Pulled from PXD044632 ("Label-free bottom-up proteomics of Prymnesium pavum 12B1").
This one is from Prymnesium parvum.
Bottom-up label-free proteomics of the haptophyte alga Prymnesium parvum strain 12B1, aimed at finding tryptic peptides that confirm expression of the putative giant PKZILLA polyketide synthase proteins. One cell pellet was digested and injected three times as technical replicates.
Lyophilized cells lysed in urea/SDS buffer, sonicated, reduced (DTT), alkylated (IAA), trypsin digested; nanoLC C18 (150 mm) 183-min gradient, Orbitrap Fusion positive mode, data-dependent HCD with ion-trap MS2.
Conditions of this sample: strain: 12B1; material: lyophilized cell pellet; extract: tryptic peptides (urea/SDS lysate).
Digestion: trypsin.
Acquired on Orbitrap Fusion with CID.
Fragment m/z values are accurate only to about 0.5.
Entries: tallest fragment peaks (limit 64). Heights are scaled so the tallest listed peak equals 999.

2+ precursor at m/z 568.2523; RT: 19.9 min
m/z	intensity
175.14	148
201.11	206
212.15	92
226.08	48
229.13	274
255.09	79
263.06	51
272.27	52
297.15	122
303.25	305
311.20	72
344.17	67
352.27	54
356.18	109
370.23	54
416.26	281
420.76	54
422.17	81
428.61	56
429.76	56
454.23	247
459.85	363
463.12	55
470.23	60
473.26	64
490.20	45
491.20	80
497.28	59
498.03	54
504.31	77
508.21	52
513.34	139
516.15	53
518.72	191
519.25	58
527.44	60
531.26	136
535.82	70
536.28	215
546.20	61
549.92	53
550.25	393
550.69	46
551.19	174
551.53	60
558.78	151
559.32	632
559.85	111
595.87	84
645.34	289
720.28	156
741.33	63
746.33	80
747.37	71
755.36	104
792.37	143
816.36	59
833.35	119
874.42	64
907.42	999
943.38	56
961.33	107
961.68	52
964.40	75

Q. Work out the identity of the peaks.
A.
175.14 → y1+
303.25 → y2+
416.26 → y3+
531.26 → y4+
645.34 → y5+
792.37 → y6+
907.42 → y7+
454.23 → y7++
518.72 → y8++
229.13 → b2+
344.17 → b3+
491.20 → b4+
720.28 → b6+
833.35 → b7+
961.33 → b8+
513.34 → y4-H2O+
212.15 → b2-NH3+
473.26 → b4-H2O+
816.36 → b7-NH3+
943.38 → b8-H2O+
201.11 → a2+
559.32 → precursor-H2O++

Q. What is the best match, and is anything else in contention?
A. VEDM[+15.9949]NDIQR
Reliability: secure

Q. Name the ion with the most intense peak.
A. m/z 907.42 corresponds to y7+, i.e. the last 7 residues (DMNDIQR), charge 1+.

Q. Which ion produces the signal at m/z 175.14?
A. m/z 175.14: y1+, the last residue (R), charge 1+.

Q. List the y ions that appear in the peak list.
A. y1, y2, y3, y4, y5, y6, y7 and y8.